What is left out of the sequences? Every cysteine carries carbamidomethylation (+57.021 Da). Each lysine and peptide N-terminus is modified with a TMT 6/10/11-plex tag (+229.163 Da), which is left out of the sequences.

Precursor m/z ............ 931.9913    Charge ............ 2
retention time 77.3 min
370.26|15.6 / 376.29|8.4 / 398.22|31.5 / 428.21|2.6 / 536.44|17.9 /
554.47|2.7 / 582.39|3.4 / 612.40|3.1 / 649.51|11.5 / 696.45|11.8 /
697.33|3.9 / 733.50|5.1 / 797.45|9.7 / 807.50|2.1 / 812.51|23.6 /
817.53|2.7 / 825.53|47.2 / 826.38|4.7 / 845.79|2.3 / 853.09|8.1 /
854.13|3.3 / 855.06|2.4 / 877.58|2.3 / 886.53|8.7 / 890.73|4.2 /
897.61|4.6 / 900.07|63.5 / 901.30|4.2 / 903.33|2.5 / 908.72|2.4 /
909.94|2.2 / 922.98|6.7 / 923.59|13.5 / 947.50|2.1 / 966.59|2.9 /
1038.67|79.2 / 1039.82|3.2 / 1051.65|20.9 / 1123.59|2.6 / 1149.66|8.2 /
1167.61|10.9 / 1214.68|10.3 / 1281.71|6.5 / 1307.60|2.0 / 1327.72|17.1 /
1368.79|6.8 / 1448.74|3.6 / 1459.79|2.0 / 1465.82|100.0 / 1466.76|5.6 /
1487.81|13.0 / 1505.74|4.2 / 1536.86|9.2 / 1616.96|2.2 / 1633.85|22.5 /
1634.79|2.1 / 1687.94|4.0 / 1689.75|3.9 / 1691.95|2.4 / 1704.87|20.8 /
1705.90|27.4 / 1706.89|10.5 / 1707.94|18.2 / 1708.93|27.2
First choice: PAPSNEPEYLCK
Probability: 0.99
Mods: only the fixed ones
Monoisotopic mass: 1861.9650 Da
Error: +1.6 ppm
Bond coverage: 10 of 11
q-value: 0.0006
Taxon: Homo sapiens
Observed mass: 1861.968 Da
Assigned peaks:
a2+: 370.26
y1+: 376.29
b2+: 398.22
y2+: 536.44
a4+: 554.47
b4+: 582.39
y3+: 649.51
b5+: 696.45
b5+ iso1: 697.33
y10++: 733.50
a6+: 797.45
b6-H2O+: 807.50
y4+: 812.51
b6+: 825.53
b6+ iso1: 826.38
y6+: 1038.67
y6+ iso1: 1039.82
b8+: 1051.65
y7-H2O+: 1149.66
y7+: 1167.61
b9+: 1214.68
y8+: 1281.71
b10+: 1327.72
y9+: 1368.79
y10-NH3+: 1448.74
a11+: 1459.79
y10+: 1465.82
y10+ iso1: 1466.76
b11+: 1487.81
y11+: 1536.86

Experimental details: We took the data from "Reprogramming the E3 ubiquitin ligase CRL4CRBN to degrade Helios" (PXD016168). Biological source: Homo sapiens. Sample details: run type: fraction series; strain: Jurkat; material: cells; health: T-cell acute lymphoblastic leukemia cell line; time: 4 hours; tmt channels: vehicle (DMSO) x3, ALV1 1 µM, ALV2 1 µM; fraction: 19. Enzyme used for proteolysis: trypsin. These are CID spectra acquired on Orbitrap Fusion Lumos. Fragment m/z values are accurate only to about 0.5.